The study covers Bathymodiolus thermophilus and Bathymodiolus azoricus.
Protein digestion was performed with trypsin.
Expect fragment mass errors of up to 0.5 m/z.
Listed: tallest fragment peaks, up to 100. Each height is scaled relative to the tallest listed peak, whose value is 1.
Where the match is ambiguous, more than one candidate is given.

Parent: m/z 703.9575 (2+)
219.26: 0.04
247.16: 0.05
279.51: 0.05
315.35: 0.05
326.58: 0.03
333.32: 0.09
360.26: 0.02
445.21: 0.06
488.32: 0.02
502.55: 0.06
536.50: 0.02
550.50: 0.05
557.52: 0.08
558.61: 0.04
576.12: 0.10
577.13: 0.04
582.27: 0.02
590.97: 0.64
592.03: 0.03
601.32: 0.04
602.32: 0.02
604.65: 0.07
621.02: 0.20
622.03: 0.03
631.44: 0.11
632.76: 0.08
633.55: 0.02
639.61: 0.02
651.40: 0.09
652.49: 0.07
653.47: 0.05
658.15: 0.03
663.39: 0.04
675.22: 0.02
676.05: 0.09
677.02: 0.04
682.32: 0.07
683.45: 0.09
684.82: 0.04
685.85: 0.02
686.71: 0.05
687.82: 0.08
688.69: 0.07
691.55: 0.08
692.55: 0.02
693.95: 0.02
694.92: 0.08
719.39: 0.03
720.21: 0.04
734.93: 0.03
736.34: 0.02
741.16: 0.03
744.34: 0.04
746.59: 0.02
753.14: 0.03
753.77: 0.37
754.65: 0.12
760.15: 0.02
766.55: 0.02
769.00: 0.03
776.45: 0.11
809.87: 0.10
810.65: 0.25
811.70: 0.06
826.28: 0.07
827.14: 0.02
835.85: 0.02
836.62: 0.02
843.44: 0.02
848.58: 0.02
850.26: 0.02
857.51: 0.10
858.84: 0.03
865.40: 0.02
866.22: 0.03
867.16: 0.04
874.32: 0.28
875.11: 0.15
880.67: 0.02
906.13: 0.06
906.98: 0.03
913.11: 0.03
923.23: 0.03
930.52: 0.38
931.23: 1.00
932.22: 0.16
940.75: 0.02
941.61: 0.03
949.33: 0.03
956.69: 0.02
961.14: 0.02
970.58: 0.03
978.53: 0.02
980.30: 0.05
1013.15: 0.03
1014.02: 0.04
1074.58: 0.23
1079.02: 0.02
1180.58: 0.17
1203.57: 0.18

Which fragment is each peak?
y11^2 (590.97) | b10 (1074.58) | b11 (1203.57) | y11 (1180.58) | y6 (631.44) | b7 (776.45) | y8 (857.51) | y3 (333.32) | y7 (744.34) | b6 (663.39) | y9 (970.58)

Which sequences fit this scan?
LIPLIILNALEGK
Reliability: fairly confident

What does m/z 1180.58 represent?
Assignment for m/z 1180.58: y11, i.e. the last 11 residues (PLIILNALEGK), charge 1+.

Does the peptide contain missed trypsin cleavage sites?
Zero.